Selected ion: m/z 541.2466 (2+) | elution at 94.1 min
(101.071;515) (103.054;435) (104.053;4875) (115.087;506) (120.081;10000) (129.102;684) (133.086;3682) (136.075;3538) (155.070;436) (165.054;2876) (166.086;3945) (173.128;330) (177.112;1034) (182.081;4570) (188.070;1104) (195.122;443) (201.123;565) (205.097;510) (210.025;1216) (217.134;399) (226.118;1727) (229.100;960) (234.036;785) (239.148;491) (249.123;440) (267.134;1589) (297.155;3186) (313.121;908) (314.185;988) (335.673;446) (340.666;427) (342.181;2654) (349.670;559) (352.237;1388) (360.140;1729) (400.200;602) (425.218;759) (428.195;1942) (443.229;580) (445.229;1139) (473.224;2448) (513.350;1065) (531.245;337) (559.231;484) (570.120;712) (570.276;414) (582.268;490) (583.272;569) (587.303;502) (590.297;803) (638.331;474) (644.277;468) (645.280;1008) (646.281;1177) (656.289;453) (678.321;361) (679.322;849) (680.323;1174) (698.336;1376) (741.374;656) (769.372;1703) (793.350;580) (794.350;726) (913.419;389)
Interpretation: MPMIPQAMY (firm)
Mods: none
Formula: C48H76N10O12S3
Theoretical neutral mass: 1080.4806 Da
Precursor mass error: -1.8 ppm
Explained intensity: 41%
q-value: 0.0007
Source protein: Acyl-CoA synthetase short-chain family member 3, mitochondrial (ACSS3, Q9H6R3)
Species: Homo sapiens
Precursor neutral mass: 1080.479 Da
Residues the ladder does not order: M1-P2
Peak annotations: 101.071 immonium Q, 104.053 immonium M, 136.075 immonium Y, 182.081 y1, 229.100 b2, 297.155 int(PQA), 313.121 y2, 342.181 int(PMI), 360.140 b3, 428.195 int(PQAM), 445.229 a4, 473.224 b4, 570.276 b5, 638.331 int(PMIPQA), 680.323 b6-18, 698.336 b6, 741.374 a7, 769.372 b7

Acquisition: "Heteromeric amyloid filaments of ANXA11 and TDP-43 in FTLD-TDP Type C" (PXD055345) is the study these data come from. This one is from Homo sapiens. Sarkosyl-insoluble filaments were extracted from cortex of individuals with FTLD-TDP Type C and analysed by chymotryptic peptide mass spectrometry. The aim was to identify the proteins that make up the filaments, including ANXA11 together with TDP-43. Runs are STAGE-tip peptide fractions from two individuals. Recorded for this sample: material: prefrontal cortex, sarkosyl-insoluble filament extract; clinical group: FTLD-TDP type C; extract: sarkosyl-insoluble, chymotrypsin digest; fraction: 1. Enzymatic digestion was performed using chymotrypsin. The peptide ions were fragmented by HCD; the mass spectrometer was Q Exactive Plus.